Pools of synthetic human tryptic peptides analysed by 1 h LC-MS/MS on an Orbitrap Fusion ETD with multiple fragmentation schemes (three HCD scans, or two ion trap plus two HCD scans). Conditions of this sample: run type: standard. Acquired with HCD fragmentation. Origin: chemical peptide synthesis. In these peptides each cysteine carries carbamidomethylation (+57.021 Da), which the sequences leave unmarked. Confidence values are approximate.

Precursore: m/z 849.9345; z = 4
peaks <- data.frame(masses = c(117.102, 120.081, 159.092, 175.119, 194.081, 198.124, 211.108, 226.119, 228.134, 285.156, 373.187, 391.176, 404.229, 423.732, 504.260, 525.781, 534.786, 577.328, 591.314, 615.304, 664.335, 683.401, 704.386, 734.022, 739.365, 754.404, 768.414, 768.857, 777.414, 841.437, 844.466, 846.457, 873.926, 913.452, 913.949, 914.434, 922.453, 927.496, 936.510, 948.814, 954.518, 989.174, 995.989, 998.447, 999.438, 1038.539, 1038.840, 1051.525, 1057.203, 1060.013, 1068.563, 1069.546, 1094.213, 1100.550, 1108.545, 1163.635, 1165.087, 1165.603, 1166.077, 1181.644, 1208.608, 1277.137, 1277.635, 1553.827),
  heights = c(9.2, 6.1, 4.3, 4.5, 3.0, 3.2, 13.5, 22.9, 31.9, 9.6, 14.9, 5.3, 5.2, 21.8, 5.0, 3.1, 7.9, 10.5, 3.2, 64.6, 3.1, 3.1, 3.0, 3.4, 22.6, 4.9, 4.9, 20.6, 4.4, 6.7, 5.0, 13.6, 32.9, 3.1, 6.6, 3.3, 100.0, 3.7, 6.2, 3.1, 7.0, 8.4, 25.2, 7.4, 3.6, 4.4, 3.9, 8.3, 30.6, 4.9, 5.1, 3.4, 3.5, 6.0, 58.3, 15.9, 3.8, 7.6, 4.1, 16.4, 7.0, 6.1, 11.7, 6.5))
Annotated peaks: y1 +R = 175.119, y6 = 683.401, y7 +Y = 846.457, y7^2 = 423.732, y13^2 = 768.857, y15^2 +PI = 873.926, y16^2 +P = 922.453, y16^3 = 615.304, y17^2 +F = 995.989, y18^2 +Q = 1060.013, y19^2 +P = 1108.545, y19^3 = 739.365, y20^2 +I = 1165.087, y21^2 +S = 1208.608, y22^2 +H = 1277.137, y25^3 +WLI = 989.174, y27^3 +GF = 1057.203, b2 +VQ = 228.134, b3 +G = 285.156, b7 = 844.466, b9 +HS = 1068.563, b9^2 = 534.786, b10 +I = 1181.644, b13 +PQF = 1553.827, b13^2 = 777.414, y16-18^2 = 913.452, y16-17^2 = 913.949, b2-17 = 211.108, b9-18^2 = 525.781, b10-18 = 1163.635, b13-18^2 = 768.414, int PQ-28 = 198.124, int PQ = 226.119, int PQF = 373.187, int GFW = 391.176, int GFWL = 504.260, Imm-F = 120.081, Imm-W = 159.092, y22^2 M+1 = 1277.635
ID: VQGFWLIHSIPQFPPIPEEGYDYPPTGRR
ID confidence: secure, 99%
Chemical formula: C161H230N40O42
Cleavages seen: 15 of 28
Measured neutral mass: 3395.709 Da
Order not fixed by the main ion series: V1-Q2, W5-I7, P15-I16, P17-D22, P24-R28